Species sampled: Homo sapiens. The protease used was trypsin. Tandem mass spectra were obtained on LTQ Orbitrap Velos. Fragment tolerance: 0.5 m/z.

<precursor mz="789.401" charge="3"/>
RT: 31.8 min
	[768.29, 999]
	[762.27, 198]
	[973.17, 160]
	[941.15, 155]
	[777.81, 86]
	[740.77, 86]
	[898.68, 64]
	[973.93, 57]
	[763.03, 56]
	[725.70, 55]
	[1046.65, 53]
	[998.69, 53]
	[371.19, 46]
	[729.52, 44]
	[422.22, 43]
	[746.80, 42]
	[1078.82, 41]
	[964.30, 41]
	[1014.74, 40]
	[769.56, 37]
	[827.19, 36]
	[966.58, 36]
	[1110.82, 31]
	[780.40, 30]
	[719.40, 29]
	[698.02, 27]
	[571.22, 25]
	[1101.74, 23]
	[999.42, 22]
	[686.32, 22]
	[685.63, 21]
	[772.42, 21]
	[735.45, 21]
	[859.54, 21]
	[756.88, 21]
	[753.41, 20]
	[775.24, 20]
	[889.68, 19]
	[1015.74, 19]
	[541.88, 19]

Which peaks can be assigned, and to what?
{"371.19": "b3+", "422.22": "y3+", "571.22": "b5+", "740.77": "b18+++", "762.27": "y6-NH3+", "898.68": "y14++", "973.17": "b16++", "998.69": "y16++", "1046.65": "b17++", "1110.82": "b18++"}

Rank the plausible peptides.
RVDAENRLQTM[Oxidation]KEELDFQK
Probability correct: 99%

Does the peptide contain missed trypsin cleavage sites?
No cut occurred after R1, R7 and K12, so the count is 3.

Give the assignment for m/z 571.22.
That peak, m/z 571.22, is b5+: the first 5 residues (RVDAE), charge 1+.

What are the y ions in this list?
y3, y14 and y16.